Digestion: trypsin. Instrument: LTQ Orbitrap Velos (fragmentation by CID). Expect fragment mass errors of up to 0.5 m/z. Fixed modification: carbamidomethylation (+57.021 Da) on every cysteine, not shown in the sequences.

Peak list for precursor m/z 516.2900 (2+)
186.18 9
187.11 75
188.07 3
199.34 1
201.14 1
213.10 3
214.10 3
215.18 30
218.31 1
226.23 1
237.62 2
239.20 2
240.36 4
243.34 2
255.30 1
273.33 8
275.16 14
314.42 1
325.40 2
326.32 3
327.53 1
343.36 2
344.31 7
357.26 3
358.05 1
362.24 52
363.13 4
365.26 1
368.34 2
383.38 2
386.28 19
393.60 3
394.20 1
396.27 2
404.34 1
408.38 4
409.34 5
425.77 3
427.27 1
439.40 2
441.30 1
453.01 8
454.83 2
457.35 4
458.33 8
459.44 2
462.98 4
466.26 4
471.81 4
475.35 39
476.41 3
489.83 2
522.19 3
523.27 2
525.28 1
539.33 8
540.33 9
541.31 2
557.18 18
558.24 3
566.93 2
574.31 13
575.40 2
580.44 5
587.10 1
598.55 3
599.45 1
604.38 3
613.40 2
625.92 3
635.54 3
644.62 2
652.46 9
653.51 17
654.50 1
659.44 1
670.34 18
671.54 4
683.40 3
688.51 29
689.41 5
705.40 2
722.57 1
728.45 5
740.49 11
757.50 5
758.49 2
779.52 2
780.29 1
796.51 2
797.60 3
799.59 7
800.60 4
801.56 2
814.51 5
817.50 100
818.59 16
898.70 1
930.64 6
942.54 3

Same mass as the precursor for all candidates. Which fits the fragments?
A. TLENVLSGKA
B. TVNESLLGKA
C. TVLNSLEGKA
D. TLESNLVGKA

Result: A, TLENVLSGKA.

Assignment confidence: 0.99
Assigned peaks:
187.11,a(2)
215.18,b(2)
275.16,y(3)
326.32,b(3)-18
362.24,y(4)
363.13,y(4) iso1
475.35,y(5)
476.41,y(5) iso1
539.33,b(5)-18
540.33,b(5)-17
541.31,b(5)-17 iso1
557.18,b(5)
558.24,b(5) iso1
574.31,y(6)
575.40,y(6) iso1
652.46,b(6)-18
653.51,b(6)-17
654.50,b(6)-17 iso1
670.34,b(6)
688.51,y(7)
689.41,y(7) iso1
740.49,b(7)-17
757.50,b(7)
758.49,b(7) iso1
814.51,b(8)
817.50,y(8)
818.59,y(8) iso1
930.64,y(9)
942.54,b(9)